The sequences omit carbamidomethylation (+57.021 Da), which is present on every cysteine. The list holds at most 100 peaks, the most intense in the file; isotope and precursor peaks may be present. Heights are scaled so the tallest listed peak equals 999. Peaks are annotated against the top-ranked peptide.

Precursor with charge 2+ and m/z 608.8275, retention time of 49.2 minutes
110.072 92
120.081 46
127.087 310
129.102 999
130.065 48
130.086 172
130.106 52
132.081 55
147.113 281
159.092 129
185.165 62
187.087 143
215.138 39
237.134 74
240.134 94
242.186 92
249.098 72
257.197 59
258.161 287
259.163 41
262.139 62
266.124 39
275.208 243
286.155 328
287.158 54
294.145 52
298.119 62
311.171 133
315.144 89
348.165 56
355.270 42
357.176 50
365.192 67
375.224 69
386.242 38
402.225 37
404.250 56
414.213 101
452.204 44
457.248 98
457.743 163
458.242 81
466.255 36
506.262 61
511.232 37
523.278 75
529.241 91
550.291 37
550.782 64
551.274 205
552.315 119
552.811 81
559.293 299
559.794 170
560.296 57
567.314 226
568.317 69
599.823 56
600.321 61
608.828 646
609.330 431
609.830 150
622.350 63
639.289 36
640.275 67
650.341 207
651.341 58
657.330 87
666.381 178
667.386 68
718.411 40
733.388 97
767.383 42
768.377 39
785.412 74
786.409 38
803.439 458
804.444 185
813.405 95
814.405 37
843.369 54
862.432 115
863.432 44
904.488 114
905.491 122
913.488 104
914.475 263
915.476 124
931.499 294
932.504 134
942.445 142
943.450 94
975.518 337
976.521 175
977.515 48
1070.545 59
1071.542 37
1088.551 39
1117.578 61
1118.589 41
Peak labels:
110.072 imm. H
129.102 y1-H2O+
130.086 y1-NH3+
130.106 y1-H2O+ isotope
147.113 y1+
159.092 imm. W
237.134 HV internal
257.197 y2-H2O+
258.161 a2+
259.163 a2+ isotope
266.124 QH internal
275.208 y2+
286.155 b2+
287.158 b2+ isotope
315.144 WQ internal
365.192 QHV internal
386.242 y3-H2O+
402.225 y6++
404.250 y3+
414.213 b3+
452.204 WQH internal
457.248 y7-H2O++
457.743 y7-NH3++
458.242 y7-NH3++ isotope
466.255 y7++
523.278 a4+
529.241 HVYE internal
550.291 y4-NH3+
550.782 y8-NH3++
551.274 b4+
559.293 y8++
559.794 y8++ isotope
560.296 y8++ 2nd isotope
567.314 y4+
568.317 y4+ isotope
599.823 p-H2O++
600.321 p-H2O++ isotope
608.828 p++
609.330 p++ isotope
609.830 p++ 2nd isotope
622.350 a5+
650.341 b5+
651.341 b5+ isotope
666.381 y5+
667.386 y5+ isotope
785.412 a6+
786.409 a6+ isotope
803.439 y6+
804.444 y6+ isotope
813.405 b6+
814.405 b6+ isotope
913.488 y7-H2O+
914.475 y7-NH3+
915.476 y7-NH3+ isotope
931.499 y7+
932.504 y7+ isotope
942.445 b7+
943.450 b7+ isotope
1070.545 b8+
1071.542 b8+ isotope
1117.578 y8+
1118.589 y8+ isotope
First choice: VWQHVYEKK (confident)
Mods: none
Monoisotopic mass: 1215.6400 Da
Precursor error: +0.3 ppm
Protein: RAC-alpha serine/threonine-protein kinase (AKT1, P31749)
Taxon: Homo sapiens
Order not fixed by the main ion series: none
Likely interfering peptide: IKLENLMLDK (2+), giving b2+ 242.186, y2+ 262.139, b3+ 355.270, y3+ 375.224, y4+ 506.262, y6+ 733.388, y7+ 862.432, y8+ 975.518

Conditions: Sample species: Homo sapiens. Peptide fragmentation: HCD.